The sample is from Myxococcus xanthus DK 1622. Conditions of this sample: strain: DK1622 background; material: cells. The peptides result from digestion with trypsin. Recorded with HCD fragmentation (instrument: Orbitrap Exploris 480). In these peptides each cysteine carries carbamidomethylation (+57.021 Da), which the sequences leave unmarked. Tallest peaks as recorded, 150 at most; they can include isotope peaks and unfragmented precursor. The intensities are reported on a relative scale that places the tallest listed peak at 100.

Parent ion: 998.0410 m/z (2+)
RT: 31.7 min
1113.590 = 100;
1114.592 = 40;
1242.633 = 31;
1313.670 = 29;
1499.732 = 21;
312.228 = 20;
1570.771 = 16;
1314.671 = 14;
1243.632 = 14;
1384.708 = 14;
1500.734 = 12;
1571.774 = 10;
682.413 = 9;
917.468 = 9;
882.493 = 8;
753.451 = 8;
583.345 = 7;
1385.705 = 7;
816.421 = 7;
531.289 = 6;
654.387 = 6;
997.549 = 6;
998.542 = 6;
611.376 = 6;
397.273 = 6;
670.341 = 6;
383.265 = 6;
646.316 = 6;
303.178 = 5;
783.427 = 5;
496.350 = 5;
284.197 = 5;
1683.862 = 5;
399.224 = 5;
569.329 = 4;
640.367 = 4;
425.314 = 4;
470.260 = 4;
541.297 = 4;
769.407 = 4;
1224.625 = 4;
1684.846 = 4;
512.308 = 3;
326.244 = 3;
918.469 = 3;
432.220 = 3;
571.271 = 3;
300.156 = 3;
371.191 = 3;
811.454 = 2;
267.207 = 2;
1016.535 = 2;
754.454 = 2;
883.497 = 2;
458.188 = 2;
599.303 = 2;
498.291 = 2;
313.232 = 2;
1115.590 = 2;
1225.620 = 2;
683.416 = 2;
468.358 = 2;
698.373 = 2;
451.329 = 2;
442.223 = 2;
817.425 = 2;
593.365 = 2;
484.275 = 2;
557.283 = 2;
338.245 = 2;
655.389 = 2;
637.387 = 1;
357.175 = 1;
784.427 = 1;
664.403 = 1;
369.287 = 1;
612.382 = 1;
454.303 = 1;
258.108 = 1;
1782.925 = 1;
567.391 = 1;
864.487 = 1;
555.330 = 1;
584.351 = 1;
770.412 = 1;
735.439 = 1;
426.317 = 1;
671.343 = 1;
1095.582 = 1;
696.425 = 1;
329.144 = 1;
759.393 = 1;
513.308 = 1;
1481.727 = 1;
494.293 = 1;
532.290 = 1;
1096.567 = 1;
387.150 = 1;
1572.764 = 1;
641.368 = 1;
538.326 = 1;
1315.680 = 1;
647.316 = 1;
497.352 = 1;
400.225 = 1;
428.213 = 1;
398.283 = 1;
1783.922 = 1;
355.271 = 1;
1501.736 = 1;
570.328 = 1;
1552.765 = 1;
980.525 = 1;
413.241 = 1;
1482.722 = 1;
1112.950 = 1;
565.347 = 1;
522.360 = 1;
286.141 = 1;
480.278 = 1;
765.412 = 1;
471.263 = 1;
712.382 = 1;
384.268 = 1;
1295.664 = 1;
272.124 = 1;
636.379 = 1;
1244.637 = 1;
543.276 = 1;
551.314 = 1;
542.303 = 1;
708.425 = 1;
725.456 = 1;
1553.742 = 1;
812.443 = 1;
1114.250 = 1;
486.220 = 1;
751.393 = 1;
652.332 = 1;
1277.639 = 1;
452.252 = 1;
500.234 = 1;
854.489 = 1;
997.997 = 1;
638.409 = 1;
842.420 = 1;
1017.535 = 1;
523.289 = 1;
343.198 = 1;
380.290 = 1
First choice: VLVLADAAEPVTGIDVEGAR
Conf.: 99%
Precursor mass error: -0.5 ppm
Cleavages seen: 16 of 19
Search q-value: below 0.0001
Observed mass: 1994.067 Da
Residues the ladder does not order: V1-L2, G18-R20
Fragment assignments: 258.108 (int. ADA) | 272.124 (int. AAE) | 284.197 (int. VLA) | 286.141 (int. GID) | 300.156 (int. LAD) | 303.178 (y3+) | 312.228 (b3+) | 313.232 (b3+ iso1) | 326.244 (int. LVL) | 329.144 (int. ADAA) | 357.175 (int. VEGA) | 371.191 (int. LADA) | 387.150 (int. DAAE) | 399.224 (int. VLAD) | 400.225 (int. VLAD iso1) | 425.314 (b4+) | 426.317 (b4+ iso1) | 432.220 (y4+) | 468.358 (a5+) | 496.350 (b5+) | 497.352 (b5+ iso1) | 531.289 (y5+) | 532.290 (y5+ iso1) | 593.365 (b6-H2O+) | 611.376 (b6+) | 612.382 (b6+ iso1) | 646.316 (y6+) | 647.316 (y6+ iso1) | 664.403 (b7-H2O+) | 682.413 (b7+) | 683.416 (b7+ iso1) | 725.456 (a8+) | 735.439 (b8-H2O+) | 753.451 (b8+) | 754.454 (b8+ iso1) | 759.393 (y7+) | 816.421 (y8+) | 817.425 (y8+ iso1) | 864.487 (b9-H2O+) | 882.493 (b9+) | 883.497 (b9+ iso1) | 917.468 (y9+) | 918.469 (y9+ iso1) | 1016.535 (y10+) | 1017.535 (y10+ iso1) | 1095.582 (y11-H2O+) | 1096.567 (y11-NH3+) | 1113.590 (y11+) | 1114.592 (y11+ iso1) | 1115.590 (y11+ iso2) | 1224.625 (y12-H2O+) | 1225.620 (y12-H2O+ iso1) | 1242.633 (y12+) | 1243.632 (y12+ iso1) | 1244.637 (y12+ iso2) | 1295.664 (y13-H2O+) | 1313.670 (y13+) | 1314.671 (y13+ iso1) | 1315.680 (y13+ iso2) | 1384.708 (y14+) | 1385.705 (y14+ iso1) | 1481.727 (y15-H2O+) | 1482.722 (y15-H2O+ iso1) | 1499.732 (y15+) | 1500.734 (y15+ iso1) | 1501.736 (y15+ iso2) | 1552.765 (y16-H2O+) | 1553.742 (y16-NH3+) | 1570.771 (y16+) | 1571.774 (y16+ iso1) | 1572.764 (y16+ iso2) | 1683.862 (y17+) | 1782.925 (y18+) | 1783.922 (y18+ iso1)